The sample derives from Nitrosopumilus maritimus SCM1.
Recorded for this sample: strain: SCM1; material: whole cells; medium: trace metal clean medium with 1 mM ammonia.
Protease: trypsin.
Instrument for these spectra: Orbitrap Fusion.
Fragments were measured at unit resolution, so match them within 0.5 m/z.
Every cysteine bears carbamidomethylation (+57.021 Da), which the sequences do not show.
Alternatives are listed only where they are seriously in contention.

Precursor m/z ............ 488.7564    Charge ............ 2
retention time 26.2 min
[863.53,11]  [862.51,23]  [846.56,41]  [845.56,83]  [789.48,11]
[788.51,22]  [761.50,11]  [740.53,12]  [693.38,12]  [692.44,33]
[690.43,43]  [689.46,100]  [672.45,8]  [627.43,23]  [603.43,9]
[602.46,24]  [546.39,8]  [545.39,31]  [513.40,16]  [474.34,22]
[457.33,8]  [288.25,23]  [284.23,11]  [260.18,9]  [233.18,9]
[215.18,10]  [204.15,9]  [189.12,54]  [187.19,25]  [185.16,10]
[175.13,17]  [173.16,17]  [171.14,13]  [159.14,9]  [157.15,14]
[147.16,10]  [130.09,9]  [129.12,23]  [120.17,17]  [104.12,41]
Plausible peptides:
* MGVSQWIR: very strong
Theoretical neutral mass: 975.4960 Da
Precursor error: +2.3 ppm
Explained intensity: 58%
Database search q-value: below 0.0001
Observed mass: 975.498 Da
Residues the ladder does not order: W6-I7
Interpreted peaks:
157.15	y1-H2O
159.14	immonium W
171.14	b2-H2O
175.13	y1
189.12	b2
260.18	a3
288.25	b3 or y2
457.33	y3-NH3
474.34	y3
602.46	y4
603.43	y4 isotope
672.45	y5-NH3 or b6-NH3
689.46	y5
690.43	y5 isotope
788.51	y6
789.48	y6 isotope
845.56	y7
846.56	y7 isotope